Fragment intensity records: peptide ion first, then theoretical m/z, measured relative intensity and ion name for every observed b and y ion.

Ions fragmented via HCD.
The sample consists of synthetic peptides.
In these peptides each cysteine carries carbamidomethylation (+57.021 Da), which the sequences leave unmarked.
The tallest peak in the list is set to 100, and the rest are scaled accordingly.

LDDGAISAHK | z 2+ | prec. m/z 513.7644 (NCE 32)
(147.113 8%) [y1] (229.118 49%) [b2] (284.172 38%) [y2] (313.685 2%) [y6 2+] (342.195 9%) [y7 2+] (344.145 14%) [b3] (355.209 13%) [y3] (399.709 19%) [y8 2+]
(401.167 3%) [b4] (442.241 54%) [y4] (457.222 19%) [y9 2+] (472.204 10%) [b5] (555.325 52%) [y5] (626.362 20%) [y6] (683.383 52%) [y7] (798.410 100%) [y8]
(880.416 2%) [b9] (913.437 93%) [y9]

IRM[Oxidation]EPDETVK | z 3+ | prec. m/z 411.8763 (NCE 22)
(147.113 25%) [y1] (209.118 12%) [b3 2+] (238.639 1%) [y4 2+] (246.181 9%) [y2] (270.192 14%) [b2] (273.639 81%) [b4 2+] (322.165 33%) [b5 2+] (344.679 99%) [y6 2+]
(347.229 27%) [y3] (379.679 41%) [b6 2+] (417.228 19%) [b3] (444.200 10%) [b7 2+] (476.271 48%) [y4] (482.718 6%) [y8 2+] (494.724 6%) [b8 2+] (544.258 2%) [b9 2+]
(546.270 93%) [b4] (560.769 66%) [y9 2+] (591.298 64%) [y5] (688.351 100%) [y6] (758.350 7%) [b6] (817.394 2%) [y7] (887.393 2%) [b7] (988.440 4%) [b8]

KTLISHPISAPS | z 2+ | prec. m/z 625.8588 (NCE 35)
(203.103 100%) [y2] (230.150 3%) [b2] (274.140 6%) [y3] (340.708 3%) [b6 2+] (343.234 2%) [b3] (389.235 2%) [b7 2+] (445.777 4%) [b8 2+] (456.318 2%) [b4]
(489.293 6%) [b9 2+] (524.811 2%) [b10 2+] (543.350 2%) [b5] (571.309 8%) [y6] (680.409 26%) [b6] (708.367 1%) [y7] (777.462 2%) [b7] (795.400 2%) [y8]
(890.546 7%) [b8] (908.484 2%) [y9] (977.578 4%) [b9] (1021.568 4%) [y10] (1048.615 17%) [b10] (1122.615 4%) [y11]

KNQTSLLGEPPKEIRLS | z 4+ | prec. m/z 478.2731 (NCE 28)
(106.050 1%) [y1] (243.145 2%) [b2] (280.145 1%) [b5 2+] (336.687 1%) [b6 2+] (371.204 2%) [b3] (413.575 13%) [y11 3+] (421.758 3%) [y7 2+] (451.270 2%) [y12 3+]
(470.285 87%) [y8 2+] (472.251 5%) [b4] (488.319 3%) [y4] (534.806 3%) [y9 2+] (559.283 27%) [b5] (563.317 100%) [y10 2+] (617.362 2%) [y5] (619.859 100%) [y11 2+]
(672.367 31%) [b6] (676.401 22%) [y12 2+] (719.917 4%) [y13 2+] (842.509 6%) [y7] (939.562 7%) [y8]

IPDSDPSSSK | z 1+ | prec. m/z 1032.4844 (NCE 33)
(321.177 7%) [y3] (408.209 5%) [y4] (505.262 100%) [y5] (528.230 17%) [b5] (620.289 4%) [y6] (707.321 13%) [y7] (712.315 3%) [b7] (799.347 3%) [b8]
(822.348 5%) [y8] (886.379 3%) [b9] (919.400 24%) [y9]

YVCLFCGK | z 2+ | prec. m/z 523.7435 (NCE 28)
(204.134 3%) [y2] (263.139 20%) [b2] (364.165 11%) [y3] (392.678 13%) [y6 2+] (423.170 9%) [b3] (442.212 4%) [y7 2+] (511.233 19%) [y4] (624.317 19%) [y5]
(784.348 100%) [y6] (883.416 10%) [y7]

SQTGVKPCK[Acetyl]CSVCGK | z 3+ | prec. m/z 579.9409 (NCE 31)
(147.113 3%) [y1] (204.134 8%) [y2] (216.098 38%) [b2] (317.146 4%) [b3] (364.165 16%) [y3] (440.704 1%) [y7 2+] (463.233 4%) [y4] (550.265 9%) [y5]
(569.246 17%) [y9 2+] (633.294 31%) [y10 2+] (682.828 6%) [y11 2+] (710.296 11%) [y6] (711.339 34%) [y12 2+] (761.862 100%) [y13 2+] (880.402 5%) [y7] (1040.432 3%) [y8]
(1137.485 54%) [y9] (1265.580 3%) [y10]

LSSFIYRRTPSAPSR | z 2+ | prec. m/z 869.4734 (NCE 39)
(175.119 100%) [y1] (201.123 22%) [b2] (288.155 12%) [b3] (359.204 45%) [y3] (430.241 16%) [y4] (435.224 28%) [b4] (436.241 9%) [y8 2+] (514.291 9%) [y9 2+]
(548.308 10%) [b5] (614.326 62%) [y6] (654.857 10%) [b11 2+] (690.375 9%) [b12 2+] (715.373 33%) [y7] (725.899 9%) [y12 2+] (738.902 12%) [b13 2+] (769.415 72%) [y13 2+]
(782.418 69%) [b14 2+] (867.472 26%) [b7]